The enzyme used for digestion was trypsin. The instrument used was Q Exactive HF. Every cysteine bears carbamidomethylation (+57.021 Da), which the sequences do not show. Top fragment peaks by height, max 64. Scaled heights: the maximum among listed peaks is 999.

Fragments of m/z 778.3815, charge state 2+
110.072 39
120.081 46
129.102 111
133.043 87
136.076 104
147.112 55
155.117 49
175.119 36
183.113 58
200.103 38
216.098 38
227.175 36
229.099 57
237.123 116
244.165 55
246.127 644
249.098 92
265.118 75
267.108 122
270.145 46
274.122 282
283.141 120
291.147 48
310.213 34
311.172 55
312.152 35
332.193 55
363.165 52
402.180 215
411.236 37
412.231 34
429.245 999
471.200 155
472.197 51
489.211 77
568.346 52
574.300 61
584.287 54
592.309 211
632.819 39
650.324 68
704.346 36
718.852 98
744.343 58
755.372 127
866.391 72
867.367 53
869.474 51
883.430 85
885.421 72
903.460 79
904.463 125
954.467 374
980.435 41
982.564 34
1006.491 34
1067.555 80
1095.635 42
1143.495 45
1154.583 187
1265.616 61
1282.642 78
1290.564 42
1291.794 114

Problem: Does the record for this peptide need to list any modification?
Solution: None.

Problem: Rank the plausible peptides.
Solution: CLQSIAQYYPGQK - 99%

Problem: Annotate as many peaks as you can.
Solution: 147.112 -> y1, 332.193 -> y3, 429.245 -> y4, 592.309 -> y5, 755.372 -> y6, 883.430 -> y7, 954.467 -> y8, 1067.555 -> y9, 1154.583 -> y10, 1282.642 -> y11, 274.122 -> b2, 402.180 -> b3, 489.211 -> b4, 129.102 -> y1-18, 411.236 -> y4-18, 1265.616 -> y11-17, 632.819 -> y11-18(2+), 471.200 -> b4-18, 584.287 -> b5-18, 133.043 -> a1, 246.127 -> a2, 200.103 -> internal AQ, 216.098 -> internal QS, 283.141 -> internal PGQ, 363.165 -> internal AQY, 136.076 -> Imm-Y

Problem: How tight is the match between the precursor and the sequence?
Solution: theoretical_mz=778.3823; error=-1.0 ppm.

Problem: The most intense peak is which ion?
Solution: Peak m/z 429.245 -> y4: the last 4 residues (PGQK), charge 1+.

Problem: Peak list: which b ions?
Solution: b2, b3 and b4.

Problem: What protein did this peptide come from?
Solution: Neurochondrin-like protein (103316962, A0A7M7M241), residues 135 to 147.